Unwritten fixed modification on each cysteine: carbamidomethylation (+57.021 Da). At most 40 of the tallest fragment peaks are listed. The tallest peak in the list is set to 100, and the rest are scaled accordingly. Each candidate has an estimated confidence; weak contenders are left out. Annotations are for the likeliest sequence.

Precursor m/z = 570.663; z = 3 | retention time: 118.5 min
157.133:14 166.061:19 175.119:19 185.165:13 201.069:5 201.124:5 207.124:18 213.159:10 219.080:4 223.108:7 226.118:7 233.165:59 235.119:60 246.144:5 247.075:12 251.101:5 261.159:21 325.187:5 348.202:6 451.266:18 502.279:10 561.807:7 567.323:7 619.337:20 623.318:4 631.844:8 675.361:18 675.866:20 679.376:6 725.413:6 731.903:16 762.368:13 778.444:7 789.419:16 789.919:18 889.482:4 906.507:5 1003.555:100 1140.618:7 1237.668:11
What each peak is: y1+ +R (175.119); y3+ +YI (451.266); y5+ +LD (679.376); y6+ +V (778.444); y7+ +Q (906.507); y8+ +P (1003.555); y8++ (502.279); y9+ +H (1140.618); y10+ +P (1237.668); y10++ (619.337); y12++ +VL (725.413); b2+ +FL (261.159); y7-NH3+ (889.482); y9-H2O++ (561.807); a2+ (233.165); int. LV-CO (185.165); int. PH-CO (207.124); int. LV (213.159); int. PQ (226.118); int. PH (235.119); int. PQV (325.187); int. LPH (348.202)
Peptide: FLVLPHPQVLDYIR
Posterior probability: 0.99
Modified residues: none
Molecular formula: C83H128N20O19
Monoisotopic mass: 1708.9665 Da
Matched intensity: 68%
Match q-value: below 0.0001
Protein match: Oxidoreductase, short chain dehydrogenase/reductase family (SPO1957, Q5LS13)
Species: Ruegeria pomeroyi
Residues whose order the peaks leave open: F1-L2, V3-L4, L10-D11, Y12-I13

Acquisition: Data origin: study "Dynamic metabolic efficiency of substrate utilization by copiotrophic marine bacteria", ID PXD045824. Organisms in this study: Alteromonas macleodii and Ruegeria pomeroyi DSS-3. Conditions of this sample: strain: DSS-3; material: cells; medium: glucose + acetate. The protease here was trypsin. Run on Orbitrap Fusion.